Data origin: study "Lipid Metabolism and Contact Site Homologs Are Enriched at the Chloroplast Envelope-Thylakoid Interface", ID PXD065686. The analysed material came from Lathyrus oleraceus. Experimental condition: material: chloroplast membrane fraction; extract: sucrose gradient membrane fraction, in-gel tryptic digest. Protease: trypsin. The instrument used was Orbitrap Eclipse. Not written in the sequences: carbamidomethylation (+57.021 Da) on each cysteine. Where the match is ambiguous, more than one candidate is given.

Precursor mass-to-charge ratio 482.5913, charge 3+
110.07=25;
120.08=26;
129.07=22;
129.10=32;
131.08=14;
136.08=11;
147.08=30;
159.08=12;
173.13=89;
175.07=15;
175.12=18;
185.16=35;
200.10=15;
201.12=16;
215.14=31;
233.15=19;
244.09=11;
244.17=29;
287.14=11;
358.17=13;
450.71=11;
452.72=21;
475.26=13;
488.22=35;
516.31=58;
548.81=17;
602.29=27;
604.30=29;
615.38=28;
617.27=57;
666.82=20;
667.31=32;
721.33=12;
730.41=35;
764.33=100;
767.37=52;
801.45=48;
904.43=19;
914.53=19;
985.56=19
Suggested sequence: SSSAQALADVGSKPK 99%
Chemical formula: C60H104N18O23
Calculated monoisotopic mass: 1444.7522 Da
Precursor mass error: -0.1 ppm
Matched intensity: 32%
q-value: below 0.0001
Protein match: Transmembrane protein 53 (KIW84_024593, A0A9D5BCY8)
Neutral mass: 1444.752 Da
Peak annotations: {"244.17": "y2", "516.31": "y5", "615.38": "y6", "730.41": "y7", "801.45": "y8", "914.53": "y9", "985.56": "y10", "175.07": "b2", "129.10": "y1-H2O", "548.81": "y11-NH3++", "244.09": "b3-H2O", "147.08": "a2", "287.14": "internal-SAQ", "358.17": "internal-SAQA"}